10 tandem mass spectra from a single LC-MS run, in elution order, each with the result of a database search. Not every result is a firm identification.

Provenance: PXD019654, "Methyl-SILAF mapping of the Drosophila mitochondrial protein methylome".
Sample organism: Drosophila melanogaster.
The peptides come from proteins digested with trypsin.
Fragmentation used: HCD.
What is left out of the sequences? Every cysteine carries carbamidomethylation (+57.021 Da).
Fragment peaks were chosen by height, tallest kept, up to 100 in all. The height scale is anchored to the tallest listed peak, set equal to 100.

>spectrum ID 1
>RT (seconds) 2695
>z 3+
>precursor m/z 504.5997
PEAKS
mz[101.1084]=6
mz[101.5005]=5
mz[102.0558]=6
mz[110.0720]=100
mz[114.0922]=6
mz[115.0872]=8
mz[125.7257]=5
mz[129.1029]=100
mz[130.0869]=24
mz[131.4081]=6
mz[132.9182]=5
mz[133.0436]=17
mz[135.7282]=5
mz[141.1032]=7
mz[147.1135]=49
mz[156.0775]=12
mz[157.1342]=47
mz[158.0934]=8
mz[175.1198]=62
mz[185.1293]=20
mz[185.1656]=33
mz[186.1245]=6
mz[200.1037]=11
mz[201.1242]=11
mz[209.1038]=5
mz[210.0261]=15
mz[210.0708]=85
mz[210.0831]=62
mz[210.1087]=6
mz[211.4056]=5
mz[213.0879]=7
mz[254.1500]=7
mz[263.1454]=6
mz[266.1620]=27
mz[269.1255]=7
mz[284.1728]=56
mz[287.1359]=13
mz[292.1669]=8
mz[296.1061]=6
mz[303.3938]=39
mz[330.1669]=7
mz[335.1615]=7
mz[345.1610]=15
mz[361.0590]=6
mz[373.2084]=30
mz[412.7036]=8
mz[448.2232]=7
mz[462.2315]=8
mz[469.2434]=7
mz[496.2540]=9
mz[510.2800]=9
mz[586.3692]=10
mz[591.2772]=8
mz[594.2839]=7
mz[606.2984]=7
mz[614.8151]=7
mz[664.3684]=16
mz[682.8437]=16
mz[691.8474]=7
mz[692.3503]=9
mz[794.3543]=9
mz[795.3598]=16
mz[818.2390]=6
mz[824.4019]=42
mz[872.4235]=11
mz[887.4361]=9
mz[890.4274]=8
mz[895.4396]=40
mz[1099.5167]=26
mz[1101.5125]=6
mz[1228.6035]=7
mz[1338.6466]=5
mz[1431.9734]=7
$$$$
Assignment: KGEARPQFTPDHK isolated at M+1 (prob. 99%)
Modified residues: none
Interpreted peaks: immonium H 110.0720 | y1-H2O 129.1029 | y2 284.1728 | y1 147.1135 | y2-H2O 266.1620 | y1-NH3 130.0869 | b12^2 682.8437 | y3^2 200.1037 | y7 872.4235 | y12^2+i 692.3503 | y4 496.2540 | y12^2 691.8474 | b5-NH3^2 263.1454 | a1 101.1084 | immonium E 102.0558 | b2 186.1245

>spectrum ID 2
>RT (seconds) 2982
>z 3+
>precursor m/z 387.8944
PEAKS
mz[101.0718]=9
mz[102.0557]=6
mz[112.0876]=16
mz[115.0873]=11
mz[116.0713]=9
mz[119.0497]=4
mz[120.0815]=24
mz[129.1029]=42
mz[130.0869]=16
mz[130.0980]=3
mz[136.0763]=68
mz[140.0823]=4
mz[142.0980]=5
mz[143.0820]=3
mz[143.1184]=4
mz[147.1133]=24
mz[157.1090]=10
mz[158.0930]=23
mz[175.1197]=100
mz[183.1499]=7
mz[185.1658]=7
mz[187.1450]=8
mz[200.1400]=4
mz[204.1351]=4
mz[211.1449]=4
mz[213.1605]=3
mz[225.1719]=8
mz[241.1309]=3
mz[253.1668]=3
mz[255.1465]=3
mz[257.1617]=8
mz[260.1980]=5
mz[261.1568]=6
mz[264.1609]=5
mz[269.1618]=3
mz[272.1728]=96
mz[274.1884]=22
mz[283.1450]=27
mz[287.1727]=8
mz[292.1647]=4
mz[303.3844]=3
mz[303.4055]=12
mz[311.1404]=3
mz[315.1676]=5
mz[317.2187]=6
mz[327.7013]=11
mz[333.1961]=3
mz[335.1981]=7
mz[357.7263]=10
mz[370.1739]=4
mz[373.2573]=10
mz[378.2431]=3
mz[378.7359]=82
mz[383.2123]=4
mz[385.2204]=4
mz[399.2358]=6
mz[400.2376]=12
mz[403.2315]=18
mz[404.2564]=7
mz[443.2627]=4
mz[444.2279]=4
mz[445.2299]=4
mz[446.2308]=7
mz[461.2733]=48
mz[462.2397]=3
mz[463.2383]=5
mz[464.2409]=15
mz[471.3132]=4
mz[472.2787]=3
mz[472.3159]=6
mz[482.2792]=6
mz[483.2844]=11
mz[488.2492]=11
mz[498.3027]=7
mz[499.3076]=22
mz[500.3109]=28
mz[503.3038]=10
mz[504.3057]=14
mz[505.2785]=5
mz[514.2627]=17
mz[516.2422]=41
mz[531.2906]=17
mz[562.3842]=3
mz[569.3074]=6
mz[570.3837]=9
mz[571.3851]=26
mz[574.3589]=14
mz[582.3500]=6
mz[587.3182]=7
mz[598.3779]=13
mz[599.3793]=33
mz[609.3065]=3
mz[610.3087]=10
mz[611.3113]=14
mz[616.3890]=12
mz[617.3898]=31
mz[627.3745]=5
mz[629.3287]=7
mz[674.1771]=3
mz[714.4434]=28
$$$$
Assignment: AKQTGTLGSGIK isolated at M+1 (prob. 90%)
Modified residues: none
Interpreted peaks: y5 461.2733 | y1-H2O 129.1029 | y1 147.1133 | y1-NH3 130.0869 | y6 574.3589 | immonium Q 101.0718 | y4 404.2564 | b6 587.3182 | y3 317.2187 | b6-H2O 569.3074 | y2 260.1980 | y5-H2O 443.2627 | b2 200.1400

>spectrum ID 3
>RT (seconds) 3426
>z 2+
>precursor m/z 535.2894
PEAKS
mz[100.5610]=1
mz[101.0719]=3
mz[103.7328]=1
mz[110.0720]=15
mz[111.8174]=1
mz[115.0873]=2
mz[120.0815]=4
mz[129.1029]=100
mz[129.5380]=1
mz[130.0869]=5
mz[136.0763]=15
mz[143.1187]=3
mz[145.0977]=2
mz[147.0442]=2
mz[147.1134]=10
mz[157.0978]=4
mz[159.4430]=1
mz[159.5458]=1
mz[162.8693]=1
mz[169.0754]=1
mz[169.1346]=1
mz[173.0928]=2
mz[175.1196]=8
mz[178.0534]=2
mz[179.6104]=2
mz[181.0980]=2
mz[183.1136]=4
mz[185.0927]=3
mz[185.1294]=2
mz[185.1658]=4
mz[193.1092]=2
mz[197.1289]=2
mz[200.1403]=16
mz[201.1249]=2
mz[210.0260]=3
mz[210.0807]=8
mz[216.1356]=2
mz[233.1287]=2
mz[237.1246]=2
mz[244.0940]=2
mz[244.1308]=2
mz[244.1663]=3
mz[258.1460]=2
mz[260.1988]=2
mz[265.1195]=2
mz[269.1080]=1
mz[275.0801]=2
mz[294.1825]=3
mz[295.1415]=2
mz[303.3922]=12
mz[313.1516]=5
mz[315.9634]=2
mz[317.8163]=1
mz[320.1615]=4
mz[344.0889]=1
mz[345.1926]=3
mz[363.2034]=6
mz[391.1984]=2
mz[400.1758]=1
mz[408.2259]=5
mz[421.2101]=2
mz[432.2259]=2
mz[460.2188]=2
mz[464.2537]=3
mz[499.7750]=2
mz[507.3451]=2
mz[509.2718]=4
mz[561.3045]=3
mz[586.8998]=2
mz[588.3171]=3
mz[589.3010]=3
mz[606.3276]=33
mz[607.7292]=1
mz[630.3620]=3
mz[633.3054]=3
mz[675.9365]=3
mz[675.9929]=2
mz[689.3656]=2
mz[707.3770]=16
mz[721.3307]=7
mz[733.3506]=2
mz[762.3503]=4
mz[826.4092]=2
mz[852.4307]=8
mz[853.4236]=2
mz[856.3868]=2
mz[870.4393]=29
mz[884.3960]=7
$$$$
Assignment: AKYTPTNFK (prob. 99%)
Modified residues: none
Taxon: Drosophila melanogaster
Interpreted peaks: y1-H2O 129.1029 | y5 606.3276 | y7 870.4393 | y6 707.3770 | b2 200.1403 | immonium Y 136.0763 | y1 147.1134 | y7-H2O 852.4307 | b3 363.2034 | y1-NH3 130.0869 | y3 408.2259 | int. PTN 313.1516 | immonium F 120.0815 | y4 509.2718 | b2-NH3 183.1136 | b3-H2O 345.1926 | b5 561.3045 | b4 464.2537 | y5-H2O 588.3171 | y2 294.1825 | y5-NH3 589.3010 | y6-H2O 689.3656 | int. PTNF 460.2188 | int. PTN-H2O 295.1415 | y3-NH3 391.1984 | y8^2 499.7750

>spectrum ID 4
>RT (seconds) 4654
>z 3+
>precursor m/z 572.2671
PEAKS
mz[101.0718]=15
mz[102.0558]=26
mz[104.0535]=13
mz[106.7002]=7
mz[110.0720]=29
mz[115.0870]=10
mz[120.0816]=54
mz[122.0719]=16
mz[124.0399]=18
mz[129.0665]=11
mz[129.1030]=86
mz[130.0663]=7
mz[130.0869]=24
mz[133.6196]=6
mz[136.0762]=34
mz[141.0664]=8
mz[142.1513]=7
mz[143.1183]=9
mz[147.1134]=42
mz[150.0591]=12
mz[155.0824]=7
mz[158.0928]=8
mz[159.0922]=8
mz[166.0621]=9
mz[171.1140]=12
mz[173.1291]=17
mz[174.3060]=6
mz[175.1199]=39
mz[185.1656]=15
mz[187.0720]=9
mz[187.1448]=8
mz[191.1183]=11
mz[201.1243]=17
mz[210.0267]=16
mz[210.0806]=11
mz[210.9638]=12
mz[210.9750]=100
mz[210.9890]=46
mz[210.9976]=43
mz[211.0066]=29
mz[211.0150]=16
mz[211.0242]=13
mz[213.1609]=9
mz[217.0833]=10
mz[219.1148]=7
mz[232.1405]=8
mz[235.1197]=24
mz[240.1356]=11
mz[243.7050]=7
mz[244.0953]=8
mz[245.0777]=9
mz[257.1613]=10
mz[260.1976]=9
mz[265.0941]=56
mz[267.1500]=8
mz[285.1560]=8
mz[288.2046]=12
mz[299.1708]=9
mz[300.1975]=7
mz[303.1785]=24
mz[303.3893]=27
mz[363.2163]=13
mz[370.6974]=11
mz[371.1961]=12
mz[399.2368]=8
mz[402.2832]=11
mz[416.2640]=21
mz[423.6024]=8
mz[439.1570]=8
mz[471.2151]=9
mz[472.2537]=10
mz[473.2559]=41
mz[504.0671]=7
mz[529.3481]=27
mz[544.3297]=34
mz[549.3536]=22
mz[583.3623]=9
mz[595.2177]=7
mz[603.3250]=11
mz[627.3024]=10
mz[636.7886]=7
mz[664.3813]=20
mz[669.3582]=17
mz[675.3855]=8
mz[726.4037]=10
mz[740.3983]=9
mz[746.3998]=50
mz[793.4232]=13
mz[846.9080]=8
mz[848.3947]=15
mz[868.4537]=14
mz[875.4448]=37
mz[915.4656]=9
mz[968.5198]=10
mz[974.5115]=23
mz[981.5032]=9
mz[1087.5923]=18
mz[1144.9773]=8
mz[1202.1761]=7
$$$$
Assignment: NGEHYMTSEDFVRK isolated at M+2 (prob. 70%); alternatively N(+0.98)GEHYMTSEDFVRK isolated at M+1 (prob. 20%)
Interpreted peaks, taking the likeliest candidate: y1-H2O 129.1030 | immonium F 120.0816 | y1 147.1134 | immonium Y 136.0762 | immonium H 110.0720 | immonium E 102.0558 | y1-NH3 130.0869 | y4 549.3536 | y5 664.3813 | y6 793.4232 | immonium M 104.0535 | y3 402.2832 | y8 981.5032

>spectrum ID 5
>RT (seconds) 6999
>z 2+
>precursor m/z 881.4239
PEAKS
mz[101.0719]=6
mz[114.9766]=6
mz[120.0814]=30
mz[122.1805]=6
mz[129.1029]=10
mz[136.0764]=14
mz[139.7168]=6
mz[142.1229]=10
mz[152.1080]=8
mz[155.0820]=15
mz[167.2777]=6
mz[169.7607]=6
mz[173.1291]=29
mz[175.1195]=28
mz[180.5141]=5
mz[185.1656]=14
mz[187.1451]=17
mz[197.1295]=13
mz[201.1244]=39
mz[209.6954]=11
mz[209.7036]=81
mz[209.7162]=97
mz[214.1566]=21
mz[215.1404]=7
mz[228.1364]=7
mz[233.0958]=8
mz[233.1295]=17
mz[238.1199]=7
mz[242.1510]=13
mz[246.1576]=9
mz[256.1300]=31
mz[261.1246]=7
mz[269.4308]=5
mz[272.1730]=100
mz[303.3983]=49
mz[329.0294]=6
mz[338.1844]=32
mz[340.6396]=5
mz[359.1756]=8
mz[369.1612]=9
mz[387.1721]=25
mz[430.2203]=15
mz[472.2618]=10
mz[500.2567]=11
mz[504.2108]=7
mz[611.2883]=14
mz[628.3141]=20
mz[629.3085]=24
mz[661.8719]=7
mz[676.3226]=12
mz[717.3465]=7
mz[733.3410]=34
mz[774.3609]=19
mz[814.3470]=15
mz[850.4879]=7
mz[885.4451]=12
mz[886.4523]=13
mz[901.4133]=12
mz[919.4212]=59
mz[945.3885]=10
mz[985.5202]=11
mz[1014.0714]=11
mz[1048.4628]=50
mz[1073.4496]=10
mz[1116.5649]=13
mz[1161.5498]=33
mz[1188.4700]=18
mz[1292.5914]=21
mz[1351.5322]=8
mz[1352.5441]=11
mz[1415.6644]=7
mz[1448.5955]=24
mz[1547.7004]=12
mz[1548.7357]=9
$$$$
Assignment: LTPGTMIEWGNNW(+15.99)AR (prob. 70%); alternatively other (prob. 30%)
Interpreted peaks: y7 919.4212 | y8 1048.4628 | y6 733.3410 | y9 1161.5498 | int. TPG 256.1300 | y1 175.1195 | int. PGTM 387.1721 | y10 1292.5914 | y13^2 774.3609 | a2 187.1451 | y3-H2O 430.2203 | b2-H2O 197.1295 | y13 1547.7004 | y5 676.3226 | int. PGTMI 500.2567 | y2 246.1576 | b2 215.1404 | int. TPG-H2O 238.1199

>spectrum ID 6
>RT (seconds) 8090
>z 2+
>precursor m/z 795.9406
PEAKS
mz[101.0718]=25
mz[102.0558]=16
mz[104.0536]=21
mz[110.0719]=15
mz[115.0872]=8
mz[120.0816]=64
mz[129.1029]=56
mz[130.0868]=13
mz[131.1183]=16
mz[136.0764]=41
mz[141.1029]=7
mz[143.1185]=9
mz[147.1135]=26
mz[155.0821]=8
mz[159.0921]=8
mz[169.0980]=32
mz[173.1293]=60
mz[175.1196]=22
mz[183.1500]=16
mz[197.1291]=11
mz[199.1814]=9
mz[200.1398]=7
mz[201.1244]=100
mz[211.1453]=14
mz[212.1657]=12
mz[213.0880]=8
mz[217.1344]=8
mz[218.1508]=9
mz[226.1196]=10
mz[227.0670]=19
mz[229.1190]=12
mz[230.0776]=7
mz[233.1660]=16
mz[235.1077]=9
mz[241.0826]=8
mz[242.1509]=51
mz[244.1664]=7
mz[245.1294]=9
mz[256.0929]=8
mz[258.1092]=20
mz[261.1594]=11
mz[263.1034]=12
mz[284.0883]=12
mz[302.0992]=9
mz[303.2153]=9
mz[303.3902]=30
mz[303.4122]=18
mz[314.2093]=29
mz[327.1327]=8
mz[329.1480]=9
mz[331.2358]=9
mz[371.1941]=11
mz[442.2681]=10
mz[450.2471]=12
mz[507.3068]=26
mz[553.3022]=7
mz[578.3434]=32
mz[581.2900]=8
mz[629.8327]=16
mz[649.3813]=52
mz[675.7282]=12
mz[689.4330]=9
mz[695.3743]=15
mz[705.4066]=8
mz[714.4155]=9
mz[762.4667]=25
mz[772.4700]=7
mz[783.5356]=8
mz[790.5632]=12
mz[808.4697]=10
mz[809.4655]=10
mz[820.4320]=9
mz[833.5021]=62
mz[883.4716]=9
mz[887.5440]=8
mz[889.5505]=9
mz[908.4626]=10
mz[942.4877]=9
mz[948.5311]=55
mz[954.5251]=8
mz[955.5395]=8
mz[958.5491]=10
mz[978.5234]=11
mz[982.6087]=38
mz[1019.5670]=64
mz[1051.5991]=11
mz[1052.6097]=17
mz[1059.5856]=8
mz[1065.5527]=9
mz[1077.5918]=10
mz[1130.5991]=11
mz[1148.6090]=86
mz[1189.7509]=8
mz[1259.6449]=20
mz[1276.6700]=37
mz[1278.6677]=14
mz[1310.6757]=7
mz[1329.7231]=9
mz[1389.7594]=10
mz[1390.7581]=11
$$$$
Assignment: SLLQEADALAAGFRK isolated at M+1 (prob. 99%)
Modified residues: none
Taxon: Drosophila melanogaster
Interpreted peaks: b2 201.1244 | y11 1148.6090 | immonium F 120.0816 | y10 1019.5670 | y8 833.5021 | a2 173.1293 | y1-H2O 129.1029 | y9 948.5311 | y6 649.3813 | int. LQ 242.1509 | y12 1276.6700 | y5 578.3434 | b3 314.2093 | y1 147.1135 | y4 507.3068 | y7 762.4667 | immonium Q 101.0718 | y12-NH3 1259.6449 | int. QE 258.1092 | immonium E 102.0558 | y12-H2O^2 629.8327 | y13^2 695.3743 | y1-NH3 130.0868 | y13+i 1390.7581 | y11-H2O 1130.5991 | int. LQE 371.1941 | b4 442.2681 | y13 1389.7594 | b11-H2O 1065.5527 | int. QEA 329.1480 | y2 303.2153 | b5-H2O 553.3022

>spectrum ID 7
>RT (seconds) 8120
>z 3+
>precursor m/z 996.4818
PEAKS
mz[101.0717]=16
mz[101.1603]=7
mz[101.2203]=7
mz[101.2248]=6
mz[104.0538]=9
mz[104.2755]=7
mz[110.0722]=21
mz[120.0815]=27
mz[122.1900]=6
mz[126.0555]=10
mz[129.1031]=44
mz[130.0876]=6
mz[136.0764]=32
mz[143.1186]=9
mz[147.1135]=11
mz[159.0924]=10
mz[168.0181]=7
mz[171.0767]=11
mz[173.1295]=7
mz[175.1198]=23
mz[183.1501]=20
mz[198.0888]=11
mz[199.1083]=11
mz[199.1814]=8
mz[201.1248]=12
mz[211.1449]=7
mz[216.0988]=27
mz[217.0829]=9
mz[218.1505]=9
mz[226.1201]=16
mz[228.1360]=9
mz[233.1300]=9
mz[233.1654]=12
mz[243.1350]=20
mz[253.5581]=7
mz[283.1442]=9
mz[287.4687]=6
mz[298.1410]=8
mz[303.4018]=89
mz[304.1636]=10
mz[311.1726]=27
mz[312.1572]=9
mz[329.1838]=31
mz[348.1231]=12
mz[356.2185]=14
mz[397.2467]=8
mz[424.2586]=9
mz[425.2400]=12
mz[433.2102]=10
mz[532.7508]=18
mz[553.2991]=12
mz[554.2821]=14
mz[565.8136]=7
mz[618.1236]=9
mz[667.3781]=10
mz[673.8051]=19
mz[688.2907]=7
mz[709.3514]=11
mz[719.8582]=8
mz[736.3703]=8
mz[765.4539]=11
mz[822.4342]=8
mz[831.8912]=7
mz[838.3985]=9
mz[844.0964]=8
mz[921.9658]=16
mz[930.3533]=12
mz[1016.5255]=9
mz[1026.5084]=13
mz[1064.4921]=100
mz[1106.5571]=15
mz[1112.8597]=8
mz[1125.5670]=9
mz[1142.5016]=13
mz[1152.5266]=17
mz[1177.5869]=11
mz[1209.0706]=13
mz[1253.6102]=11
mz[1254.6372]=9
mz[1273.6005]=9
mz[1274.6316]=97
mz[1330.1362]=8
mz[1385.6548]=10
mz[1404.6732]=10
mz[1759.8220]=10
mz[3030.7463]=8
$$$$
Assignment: QSLLELVCFHN(+0.98)NQEPIPEEYIEER (prob. 40%); alternatively QSLLELVCFHNN(+0.98)QEPIPEEYIEER (prob. 35%); alternatively QSLLELVCFHNNQ(+0.98)EPIPEEYIEER (prob. 5%); alternatively other (prob. 20%)
Taxon: Drosophila melanogaster
Interpreted peaks, taking the likeliest candidate: y8 1064.4921 | y10 1274.6316 | immonium Y 136.0764 | b3 329.1838 | b2 216.0988 | b3-H2O 311.1726 | immonium F 120.0815 | y1 175.1198 | immonium H 110.0722 | int. LE 243.1350 | int. PI-CO 183.1501 | y8^2 532.7508 | y18^2 1152.5266 | a1 101.0717 | b5-NH3 554.2821 | int. LLE 356.2185 | y19^2 1209.0706 | int. SL 201.1248 | b4-NH3 425.2400 | b5-H2O 553.2991 | y5 709.3514 | b7-H2O 765.4539 | b2-H2O 198.0888 | y9 1177.5869 | y3 433.2102 | y11-H2O 1385.6548 | y2 304.1636 | b6-NH3 667.3781 | y6 838.3985 | b4-H2O 424.2586 | y20^2 1273.6005 | b3-NH3 312.1572 | y21^2 1330.1362 | b12-H2O^2 719.8582 | int. SL-CO 173.1295 | int. PI 211.1449

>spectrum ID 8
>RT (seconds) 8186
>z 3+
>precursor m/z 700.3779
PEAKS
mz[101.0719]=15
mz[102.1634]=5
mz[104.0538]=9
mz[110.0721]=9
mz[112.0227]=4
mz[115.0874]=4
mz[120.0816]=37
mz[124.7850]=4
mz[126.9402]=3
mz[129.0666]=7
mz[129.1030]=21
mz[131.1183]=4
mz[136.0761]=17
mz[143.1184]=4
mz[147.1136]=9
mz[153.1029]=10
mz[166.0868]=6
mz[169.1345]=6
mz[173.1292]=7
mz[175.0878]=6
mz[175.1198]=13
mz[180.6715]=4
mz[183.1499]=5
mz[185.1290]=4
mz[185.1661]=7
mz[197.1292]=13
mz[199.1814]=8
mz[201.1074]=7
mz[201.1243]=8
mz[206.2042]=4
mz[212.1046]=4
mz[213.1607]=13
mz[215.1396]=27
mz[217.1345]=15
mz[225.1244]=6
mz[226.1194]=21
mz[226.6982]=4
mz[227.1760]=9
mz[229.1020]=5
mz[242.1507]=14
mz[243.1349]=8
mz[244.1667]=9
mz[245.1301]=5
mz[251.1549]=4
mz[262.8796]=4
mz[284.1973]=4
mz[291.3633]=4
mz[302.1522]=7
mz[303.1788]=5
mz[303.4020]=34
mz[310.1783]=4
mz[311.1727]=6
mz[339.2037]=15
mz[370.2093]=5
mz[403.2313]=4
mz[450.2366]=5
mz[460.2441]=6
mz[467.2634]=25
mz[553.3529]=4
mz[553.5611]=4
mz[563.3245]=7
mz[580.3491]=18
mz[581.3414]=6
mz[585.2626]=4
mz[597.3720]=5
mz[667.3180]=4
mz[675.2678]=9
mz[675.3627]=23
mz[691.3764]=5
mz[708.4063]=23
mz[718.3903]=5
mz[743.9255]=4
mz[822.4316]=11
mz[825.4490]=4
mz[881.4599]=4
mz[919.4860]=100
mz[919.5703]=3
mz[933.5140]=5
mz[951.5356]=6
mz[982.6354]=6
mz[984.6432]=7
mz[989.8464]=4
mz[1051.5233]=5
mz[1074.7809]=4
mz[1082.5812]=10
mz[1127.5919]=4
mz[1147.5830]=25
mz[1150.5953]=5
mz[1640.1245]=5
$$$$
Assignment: EIPQIQIQPMPFGMALQR isolated at M+2 (prob. 90%)
Modified residues: none
Interpreted peaks: y8 919.4860 | immonium F 120.0816 | a2 215.1396 | y10 1147.5830 | int. PQIQ 467.2634 | int. PQIQIQ 708.4063 | y6 675.3627 | int. PQIQI 580.3491 | immonium Q 101.0719 | int. IPQ 339.2037 | y1 175.1198 | y7 822.4316 | immonium M 104.0538 | b2 243.1349 | int. PFG 302.1522 | b5-H2O 563.3245 | y8^2 460.2441 | b2-H2O 225.1244 | b6-H2O 691.3764 | y2 303.1788 | b4-H2O 450.2366 | b8-NH3 933.5140 | int. QIQ 370.2093

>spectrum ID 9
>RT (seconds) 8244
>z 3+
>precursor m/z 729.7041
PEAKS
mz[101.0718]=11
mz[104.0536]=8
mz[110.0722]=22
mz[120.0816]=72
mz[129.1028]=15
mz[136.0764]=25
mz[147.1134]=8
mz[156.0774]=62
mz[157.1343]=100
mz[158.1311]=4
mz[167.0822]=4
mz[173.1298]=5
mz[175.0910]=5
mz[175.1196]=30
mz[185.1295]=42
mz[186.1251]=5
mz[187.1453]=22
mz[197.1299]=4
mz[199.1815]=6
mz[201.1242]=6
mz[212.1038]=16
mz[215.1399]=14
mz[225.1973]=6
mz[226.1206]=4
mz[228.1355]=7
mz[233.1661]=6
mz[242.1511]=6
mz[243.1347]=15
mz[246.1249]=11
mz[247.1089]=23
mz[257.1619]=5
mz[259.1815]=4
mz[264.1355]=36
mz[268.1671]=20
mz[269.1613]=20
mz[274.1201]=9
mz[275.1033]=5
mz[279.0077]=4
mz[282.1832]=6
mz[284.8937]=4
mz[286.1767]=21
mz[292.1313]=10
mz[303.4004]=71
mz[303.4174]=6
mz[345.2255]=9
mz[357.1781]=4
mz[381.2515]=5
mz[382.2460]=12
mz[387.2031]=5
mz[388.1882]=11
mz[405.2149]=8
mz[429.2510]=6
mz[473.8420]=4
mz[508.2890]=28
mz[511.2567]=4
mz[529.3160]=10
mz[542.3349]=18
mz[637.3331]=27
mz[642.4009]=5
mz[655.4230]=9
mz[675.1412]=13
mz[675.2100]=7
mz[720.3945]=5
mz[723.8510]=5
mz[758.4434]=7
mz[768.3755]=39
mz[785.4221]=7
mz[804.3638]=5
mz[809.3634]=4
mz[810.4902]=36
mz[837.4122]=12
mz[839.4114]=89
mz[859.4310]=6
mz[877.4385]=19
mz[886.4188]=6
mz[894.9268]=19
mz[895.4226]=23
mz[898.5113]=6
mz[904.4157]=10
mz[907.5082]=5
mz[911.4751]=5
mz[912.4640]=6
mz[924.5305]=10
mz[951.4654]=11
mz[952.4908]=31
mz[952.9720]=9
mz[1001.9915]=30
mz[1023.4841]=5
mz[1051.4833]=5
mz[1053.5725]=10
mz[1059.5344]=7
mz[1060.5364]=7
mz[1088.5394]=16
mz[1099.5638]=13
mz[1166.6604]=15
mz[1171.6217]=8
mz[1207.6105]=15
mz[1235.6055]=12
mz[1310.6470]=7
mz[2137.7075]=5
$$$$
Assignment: none found

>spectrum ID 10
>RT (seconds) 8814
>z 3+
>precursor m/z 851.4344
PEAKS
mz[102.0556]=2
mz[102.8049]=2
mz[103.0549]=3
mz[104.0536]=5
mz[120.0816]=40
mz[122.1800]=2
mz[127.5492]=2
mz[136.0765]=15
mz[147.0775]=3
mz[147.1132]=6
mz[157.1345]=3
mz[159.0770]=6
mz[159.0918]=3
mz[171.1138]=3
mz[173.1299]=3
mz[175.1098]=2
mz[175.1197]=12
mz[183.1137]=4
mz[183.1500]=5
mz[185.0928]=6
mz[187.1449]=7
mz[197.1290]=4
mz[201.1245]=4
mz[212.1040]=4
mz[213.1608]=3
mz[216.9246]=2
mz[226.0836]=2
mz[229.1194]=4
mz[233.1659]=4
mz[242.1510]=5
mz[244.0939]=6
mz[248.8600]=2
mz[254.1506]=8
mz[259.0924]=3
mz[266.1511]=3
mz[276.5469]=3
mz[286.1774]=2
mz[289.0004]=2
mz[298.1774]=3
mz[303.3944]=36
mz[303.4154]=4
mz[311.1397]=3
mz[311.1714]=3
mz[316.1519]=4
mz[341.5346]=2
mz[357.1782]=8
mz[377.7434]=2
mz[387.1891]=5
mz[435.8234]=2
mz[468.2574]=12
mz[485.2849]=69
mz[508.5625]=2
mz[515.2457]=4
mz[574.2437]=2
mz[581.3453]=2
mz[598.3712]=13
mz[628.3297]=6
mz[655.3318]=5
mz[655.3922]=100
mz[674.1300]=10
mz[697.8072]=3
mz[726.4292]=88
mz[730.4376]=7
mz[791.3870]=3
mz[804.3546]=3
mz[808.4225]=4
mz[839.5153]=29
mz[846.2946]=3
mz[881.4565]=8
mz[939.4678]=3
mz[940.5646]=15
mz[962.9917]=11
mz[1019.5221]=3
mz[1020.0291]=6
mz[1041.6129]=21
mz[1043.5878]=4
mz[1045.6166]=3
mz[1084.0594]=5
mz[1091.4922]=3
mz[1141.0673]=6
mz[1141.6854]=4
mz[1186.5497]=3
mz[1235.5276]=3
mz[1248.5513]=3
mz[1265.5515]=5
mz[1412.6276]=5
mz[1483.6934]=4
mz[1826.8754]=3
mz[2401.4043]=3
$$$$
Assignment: no peptide assigned